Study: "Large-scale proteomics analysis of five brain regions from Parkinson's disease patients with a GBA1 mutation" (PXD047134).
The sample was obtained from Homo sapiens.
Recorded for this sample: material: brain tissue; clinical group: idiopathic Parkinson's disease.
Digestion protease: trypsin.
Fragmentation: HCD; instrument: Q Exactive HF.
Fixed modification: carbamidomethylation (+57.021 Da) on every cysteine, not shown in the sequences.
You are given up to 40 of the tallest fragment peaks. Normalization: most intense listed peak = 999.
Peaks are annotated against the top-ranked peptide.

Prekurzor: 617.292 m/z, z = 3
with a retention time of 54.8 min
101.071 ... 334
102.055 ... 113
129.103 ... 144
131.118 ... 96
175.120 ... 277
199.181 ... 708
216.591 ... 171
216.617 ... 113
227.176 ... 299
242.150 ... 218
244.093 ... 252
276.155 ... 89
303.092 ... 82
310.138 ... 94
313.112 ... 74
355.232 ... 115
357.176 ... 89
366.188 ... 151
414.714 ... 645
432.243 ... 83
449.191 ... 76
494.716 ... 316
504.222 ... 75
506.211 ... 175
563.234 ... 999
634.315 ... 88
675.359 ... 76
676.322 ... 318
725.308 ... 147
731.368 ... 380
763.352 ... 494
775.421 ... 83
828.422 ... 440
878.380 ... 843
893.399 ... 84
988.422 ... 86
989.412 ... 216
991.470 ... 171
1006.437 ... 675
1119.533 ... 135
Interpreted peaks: y1 at 175.120 | y6 at 634.315 | y7 at 731.368 | y7 2+ at 366.188 | y8 at 828.422 | y8 2+ at 414.714 | b10 at 893.399 | a1 at 102.055 | int(PPN[+0.9840]) at 310.138
Proposed peptides:
#1 EPAPPN[+0.9840]GSAAEPPTEAASR	75%